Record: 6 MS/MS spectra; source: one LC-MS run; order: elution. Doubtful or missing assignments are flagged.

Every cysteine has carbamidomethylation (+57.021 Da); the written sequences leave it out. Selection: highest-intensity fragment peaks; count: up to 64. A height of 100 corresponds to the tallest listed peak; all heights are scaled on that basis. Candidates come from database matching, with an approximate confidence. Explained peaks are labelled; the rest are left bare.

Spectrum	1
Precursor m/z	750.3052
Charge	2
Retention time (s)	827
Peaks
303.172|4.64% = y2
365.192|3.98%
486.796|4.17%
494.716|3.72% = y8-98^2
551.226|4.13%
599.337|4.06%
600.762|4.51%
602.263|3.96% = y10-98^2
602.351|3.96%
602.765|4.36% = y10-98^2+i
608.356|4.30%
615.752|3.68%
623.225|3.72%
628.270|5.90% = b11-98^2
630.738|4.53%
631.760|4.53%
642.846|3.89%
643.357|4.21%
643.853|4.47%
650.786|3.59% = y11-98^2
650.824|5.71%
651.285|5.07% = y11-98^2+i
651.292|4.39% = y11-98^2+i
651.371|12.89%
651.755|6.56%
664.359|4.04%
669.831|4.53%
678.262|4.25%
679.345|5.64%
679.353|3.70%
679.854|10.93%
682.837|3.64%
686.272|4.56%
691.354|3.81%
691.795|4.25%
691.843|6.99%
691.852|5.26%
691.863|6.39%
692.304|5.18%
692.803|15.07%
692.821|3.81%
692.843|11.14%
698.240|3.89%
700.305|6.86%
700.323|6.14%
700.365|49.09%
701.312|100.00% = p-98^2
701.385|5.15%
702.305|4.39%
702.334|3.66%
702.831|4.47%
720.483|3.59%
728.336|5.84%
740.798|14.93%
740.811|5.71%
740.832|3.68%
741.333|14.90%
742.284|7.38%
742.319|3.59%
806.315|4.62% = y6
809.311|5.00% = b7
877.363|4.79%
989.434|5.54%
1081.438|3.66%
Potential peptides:
1. TPSQLS[Phospho]DNNCRQ, probability 95%
Formula: C54H91N20O26PS | Explained intensity: 30%

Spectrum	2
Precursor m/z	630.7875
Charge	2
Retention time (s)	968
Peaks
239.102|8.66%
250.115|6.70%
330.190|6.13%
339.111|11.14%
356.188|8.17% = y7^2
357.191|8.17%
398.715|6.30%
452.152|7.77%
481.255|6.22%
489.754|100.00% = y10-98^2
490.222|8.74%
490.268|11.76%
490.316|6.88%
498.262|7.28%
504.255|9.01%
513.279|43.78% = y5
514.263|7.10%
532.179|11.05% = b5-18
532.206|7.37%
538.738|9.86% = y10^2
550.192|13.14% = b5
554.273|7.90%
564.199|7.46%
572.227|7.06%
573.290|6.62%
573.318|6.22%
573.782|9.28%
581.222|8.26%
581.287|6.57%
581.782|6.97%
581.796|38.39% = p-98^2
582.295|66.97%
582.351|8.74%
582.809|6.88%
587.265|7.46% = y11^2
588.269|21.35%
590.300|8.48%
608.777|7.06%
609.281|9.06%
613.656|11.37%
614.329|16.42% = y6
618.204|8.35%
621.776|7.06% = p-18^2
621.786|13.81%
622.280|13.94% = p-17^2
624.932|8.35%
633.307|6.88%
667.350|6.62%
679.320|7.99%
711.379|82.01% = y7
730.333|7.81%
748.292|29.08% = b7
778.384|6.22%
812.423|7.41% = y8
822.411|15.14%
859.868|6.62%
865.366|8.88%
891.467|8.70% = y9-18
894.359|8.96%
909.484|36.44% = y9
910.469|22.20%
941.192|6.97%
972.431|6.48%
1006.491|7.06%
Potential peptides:
1. SPS[Phospho]PTPTPGPSR, probability 98%
Formula: C50H82N15O21P | Explained intensity: 48%

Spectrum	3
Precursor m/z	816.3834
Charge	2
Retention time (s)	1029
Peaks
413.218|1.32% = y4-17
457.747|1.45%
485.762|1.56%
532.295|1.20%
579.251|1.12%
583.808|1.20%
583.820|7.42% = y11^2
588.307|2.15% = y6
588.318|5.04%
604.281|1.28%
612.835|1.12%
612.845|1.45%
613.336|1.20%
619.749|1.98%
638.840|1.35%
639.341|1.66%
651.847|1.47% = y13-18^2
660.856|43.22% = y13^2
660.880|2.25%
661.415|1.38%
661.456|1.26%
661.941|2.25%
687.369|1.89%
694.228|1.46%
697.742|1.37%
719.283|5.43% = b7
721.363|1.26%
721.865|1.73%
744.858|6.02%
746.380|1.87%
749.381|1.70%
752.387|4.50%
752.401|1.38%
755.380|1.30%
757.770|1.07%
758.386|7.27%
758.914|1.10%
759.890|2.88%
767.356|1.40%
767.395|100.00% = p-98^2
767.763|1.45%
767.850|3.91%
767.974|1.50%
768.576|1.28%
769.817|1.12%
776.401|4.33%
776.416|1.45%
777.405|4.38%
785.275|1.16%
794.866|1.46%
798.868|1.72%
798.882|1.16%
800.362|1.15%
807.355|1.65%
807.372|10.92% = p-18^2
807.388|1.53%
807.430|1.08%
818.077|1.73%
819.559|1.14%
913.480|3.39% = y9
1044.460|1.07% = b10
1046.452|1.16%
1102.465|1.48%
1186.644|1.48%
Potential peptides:
1. GSS[Phospho]PGPRPVEGTPASR, probability 85%
2. GS[Phospho]SPGPRPVEGTPASR, probability 5%
Formula: C64H107N22O26P | Explained intensity: 63%

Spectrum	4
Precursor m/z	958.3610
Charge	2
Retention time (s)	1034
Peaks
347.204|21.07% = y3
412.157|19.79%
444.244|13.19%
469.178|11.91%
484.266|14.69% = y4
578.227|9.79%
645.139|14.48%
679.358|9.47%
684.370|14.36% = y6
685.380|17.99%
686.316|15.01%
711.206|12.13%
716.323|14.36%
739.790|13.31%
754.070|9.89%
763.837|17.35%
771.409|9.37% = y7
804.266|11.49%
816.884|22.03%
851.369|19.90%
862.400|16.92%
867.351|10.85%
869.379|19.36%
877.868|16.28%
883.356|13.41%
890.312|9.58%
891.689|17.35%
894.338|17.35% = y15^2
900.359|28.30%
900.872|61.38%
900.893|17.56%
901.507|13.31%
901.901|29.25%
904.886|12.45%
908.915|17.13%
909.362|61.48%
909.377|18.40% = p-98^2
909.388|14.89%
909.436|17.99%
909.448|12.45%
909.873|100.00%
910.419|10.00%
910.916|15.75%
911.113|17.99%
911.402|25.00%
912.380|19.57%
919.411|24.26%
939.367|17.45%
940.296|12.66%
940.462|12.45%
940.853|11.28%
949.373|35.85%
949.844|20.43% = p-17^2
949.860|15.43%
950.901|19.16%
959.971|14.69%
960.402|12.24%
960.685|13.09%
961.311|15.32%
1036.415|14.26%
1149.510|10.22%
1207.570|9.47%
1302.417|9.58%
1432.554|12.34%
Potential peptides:
1. AGYSTDESS[Phospho]S[Phospho]SSLHATR, probability 15%
2. AGYSTDES[Phospho]S[Phospho]SSSLHATR, probability 10%
3. AGY[Phospho]STDESSS[Phospho]SSLHATR, probability 10%
4. AGYSTDES[Phospho]SS[Phospho]SSLHATR, probability 10%

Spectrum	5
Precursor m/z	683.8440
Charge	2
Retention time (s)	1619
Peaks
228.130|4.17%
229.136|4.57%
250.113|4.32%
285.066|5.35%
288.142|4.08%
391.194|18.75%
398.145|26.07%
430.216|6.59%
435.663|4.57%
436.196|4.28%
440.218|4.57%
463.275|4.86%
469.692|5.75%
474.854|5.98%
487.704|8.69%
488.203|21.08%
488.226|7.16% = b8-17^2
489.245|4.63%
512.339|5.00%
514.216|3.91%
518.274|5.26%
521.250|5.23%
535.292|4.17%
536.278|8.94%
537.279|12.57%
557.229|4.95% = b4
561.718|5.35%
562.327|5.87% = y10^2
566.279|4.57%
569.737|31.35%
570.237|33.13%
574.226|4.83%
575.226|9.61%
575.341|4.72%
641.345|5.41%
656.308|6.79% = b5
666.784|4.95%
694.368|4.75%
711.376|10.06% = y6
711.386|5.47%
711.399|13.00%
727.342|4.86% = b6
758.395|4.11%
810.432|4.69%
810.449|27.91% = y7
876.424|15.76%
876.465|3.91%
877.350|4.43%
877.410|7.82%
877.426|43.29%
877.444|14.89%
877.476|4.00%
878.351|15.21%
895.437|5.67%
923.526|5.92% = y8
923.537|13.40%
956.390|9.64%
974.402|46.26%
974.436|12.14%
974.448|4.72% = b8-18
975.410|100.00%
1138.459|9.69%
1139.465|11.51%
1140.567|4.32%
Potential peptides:
1. Y[Phospho]SLIVAQHVEK, probability 65%
2. YS[Phospho]LIVAQHVEK, probability 25%

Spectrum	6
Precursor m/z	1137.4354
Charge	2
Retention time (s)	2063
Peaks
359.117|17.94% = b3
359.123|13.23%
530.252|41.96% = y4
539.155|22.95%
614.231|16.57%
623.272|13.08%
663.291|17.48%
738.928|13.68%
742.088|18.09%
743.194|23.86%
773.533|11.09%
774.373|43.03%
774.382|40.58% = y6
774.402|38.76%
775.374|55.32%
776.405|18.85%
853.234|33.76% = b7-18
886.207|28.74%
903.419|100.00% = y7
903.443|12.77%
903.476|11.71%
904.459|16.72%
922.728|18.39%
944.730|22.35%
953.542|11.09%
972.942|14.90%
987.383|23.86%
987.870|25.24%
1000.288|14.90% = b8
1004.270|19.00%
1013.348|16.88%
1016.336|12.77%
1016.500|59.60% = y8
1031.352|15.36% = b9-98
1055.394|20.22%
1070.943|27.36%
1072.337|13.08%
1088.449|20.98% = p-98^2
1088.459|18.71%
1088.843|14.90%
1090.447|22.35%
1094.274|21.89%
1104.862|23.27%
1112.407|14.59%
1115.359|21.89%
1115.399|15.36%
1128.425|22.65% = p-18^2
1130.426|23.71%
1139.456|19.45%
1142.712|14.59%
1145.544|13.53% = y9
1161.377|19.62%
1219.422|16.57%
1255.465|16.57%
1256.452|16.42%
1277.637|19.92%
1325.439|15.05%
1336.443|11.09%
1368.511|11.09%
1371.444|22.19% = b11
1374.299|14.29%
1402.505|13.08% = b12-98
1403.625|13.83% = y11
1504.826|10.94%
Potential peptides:
1. EDNSS[Phospho]EEEEEIEPFPEER, probability 55%
2. EDNS[Phospho]SEEEEEIEPFPEER, probability 30%

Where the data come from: The sample material stems from Homo sapiens. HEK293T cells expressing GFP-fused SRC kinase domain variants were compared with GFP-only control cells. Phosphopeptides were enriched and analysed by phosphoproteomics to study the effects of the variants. Sample conditions: strain: HEK293T; material: cell lysate; extract: TiO2 phosphopeptide enrichment. Digestion: trypsin.